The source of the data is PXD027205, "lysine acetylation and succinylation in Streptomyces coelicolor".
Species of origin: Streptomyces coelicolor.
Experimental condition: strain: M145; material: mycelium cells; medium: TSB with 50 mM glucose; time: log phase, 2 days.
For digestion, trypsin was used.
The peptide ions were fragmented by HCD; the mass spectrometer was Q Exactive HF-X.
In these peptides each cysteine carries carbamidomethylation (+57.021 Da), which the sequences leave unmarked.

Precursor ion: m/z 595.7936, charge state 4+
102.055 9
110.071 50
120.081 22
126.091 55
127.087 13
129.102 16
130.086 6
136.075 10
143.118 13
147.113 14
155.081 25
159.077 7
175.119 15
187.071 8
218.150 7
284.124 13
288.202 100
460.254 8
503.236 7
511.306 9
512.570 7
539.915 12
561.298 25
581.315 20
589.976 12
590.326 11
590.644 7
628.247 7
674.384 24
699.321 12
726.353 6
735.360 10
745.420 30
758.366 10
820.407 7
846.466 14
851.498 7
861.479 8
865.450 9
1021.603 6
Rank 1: PGESGAELK(ac)HAYDHTALTGDLR
Match probability: 99%
Matched intensity: 70%; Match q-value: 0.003; Source protein: Glycosyltransferase (SCO2590, Q8CJZ1); Taxon: Streptomyces coelicolor; Stretches of unproven order: P1-G2, S4-L8, H10-D13, G19-D20
What each peak is: 175.12 -> y1 +R | 288.20 -> y2 +L | 460.25 -> y4 +GD | 561.30 -> y5 +T | 674.38 -> y6 +L | 745.42 -> y7 +A | 846.47 -> y8 +T | 735.36 -> y13++ | 820.41 -> y14++ +K(ac) | 155.08 -> b2 +PG | 284.12 -> b3 +E | 699.32 -> b13++ | 726.35 -> y13-H2O++ | 127.09 -> a2 | 159.08 -> internal TG | 187.07 -> internal GE | 102.06 -> immonium E | 110.07 -> immonium H | 126.09 -> immonium K(ac)-NH3 | 136.08 -> immonium Y | 143.12 -> immonium K(ac)